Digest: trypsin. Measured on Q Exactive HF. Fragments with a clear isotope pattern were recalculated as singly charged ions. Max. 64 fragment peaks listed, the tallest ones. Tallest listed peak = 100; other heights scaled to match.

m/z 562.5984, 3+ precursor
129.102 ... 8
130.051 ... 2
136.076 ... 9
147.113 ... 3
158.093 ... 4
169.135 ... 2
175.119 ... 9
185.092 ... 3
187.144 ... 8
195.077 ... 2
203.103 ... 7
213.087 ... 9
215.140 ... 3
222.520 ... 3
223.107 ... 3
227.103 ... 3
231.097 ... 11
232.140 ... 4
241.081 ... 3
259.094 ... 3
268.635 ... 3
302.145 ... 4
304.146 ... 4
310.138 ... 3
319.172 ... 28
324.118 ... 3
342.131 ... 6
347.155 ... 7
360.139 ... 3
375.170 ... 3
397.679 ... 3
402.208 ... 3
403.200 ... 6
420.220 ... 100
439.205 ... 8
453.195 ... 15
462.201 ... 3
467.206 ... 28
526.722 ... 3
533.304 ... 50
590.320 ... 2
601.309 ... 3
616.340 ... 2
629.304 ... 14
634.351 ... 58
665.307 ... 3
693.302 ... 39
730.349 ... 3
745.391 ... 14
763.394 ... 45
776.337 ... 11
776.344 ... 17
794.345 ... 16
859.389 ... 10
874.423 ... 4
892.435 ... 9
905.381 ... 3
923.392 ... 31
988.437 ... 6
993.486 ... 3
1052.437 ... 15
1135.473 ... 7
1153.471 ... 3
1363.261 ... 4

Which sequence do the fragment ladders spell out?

The precursor at m/z 562.5984, charge 3+, has a neutral mass of 1684.773 Da.

y series (read from the C-terminus; start 19.018, water plus a proton):
y1 175.119: +156.101 = R
y2 232.140: +57.021 = G
y3 319.172: +87.032 = S
y4 420.220: +101.048 = T
y5 533.304: +113.084 = L/I
y6 634.351: +101.047 = T
y7 763.394: +129.043 = E
y8 892.435: +129.041 = E
y9 993.486: +101.051 = T
Remainder from the last y ion to MH+: 692.29 = unidentified residues

b series, read from the N-terminus, beginning at a proton (1.007):
b2 304.146: +303.139 = a gap, perhaps M(+15.99) + R
b3 467.206: +163.060 = Y
b5 693.302: +226.096 = a gap, perhaps E + P
b6 794.345: +101.043 = T
b7 923.392: +129.047 = E
b8 1052.437: +129.045 = E

Sequence with mass gaps: [gap 303.139]Y[gap 226.096]TEETLTSGR. L stands for leucine or isoleucine, which have the same mass.

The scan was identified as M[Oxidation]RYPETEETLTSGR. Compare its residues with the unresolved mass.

303.139 = M[Oxidation]R (calculated 303.137)
226.096 = PE (calculated 226.095)
Total: 1684.773 Da calculated, 1684.773 Da from the precursor.

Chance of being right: 98%
Marked peaks:
m/z 136.076: immonium Y
m/z 158.093: y_1-NH3
m/z 175.119: y_1
m/z 187.144: int(TL-CO)
m/z 203.103: int(ET-CO)
m/z 213.087: int(ET-H2O)
m/z 215.140: int(TL)
m/z 227.103: int(PE)
m/z 231.097: int(ET)
m/z 232.140: y_2
m/z 241.081: int(EE-H2O)
m/z 259.094: int(EE)
m/z 302.145: y_3-NH3
m/z 304.146: b_2
m/z 319.172: y_3
m/z 342.131: int(ETE-H2O)
m/z 347.155: b_5++
m/z 360.139: int(ETE)
m/z 397.679: b_6++
m/z 402.208: y_4-H2O
m/z 420.220: y_4
m/z 453.195: b_7-H2O++
m/z 462.201: b_7++
m/z 467.206: b_3
m/z 526.722: b_8++
m/z 533.304: y_5
m/z 616.340: y_6-H2O
m/z 629.304: b_5-CH4SO
m/z 634.351: y_6
m/z 665.307: a_5
m/z 693.302: b_5
m/z 730.349: b_6-CH4SO
m/z 763.394: y_7
m/z 776.337: b_6-H2O
m/z 794.345: b_6
m/z 859.389: b_7-CH4SO
m/z 874.423: y_8-H2O
m/z 892.435: y_8
m/z 905.381: b_7-H2O
m/z 923.392: b_7
m/z 988.437: b_8-CH4SO
m/z 993.486: y_9
m/z 1052.437: b_8
m/z 1135.473: b_9-H2O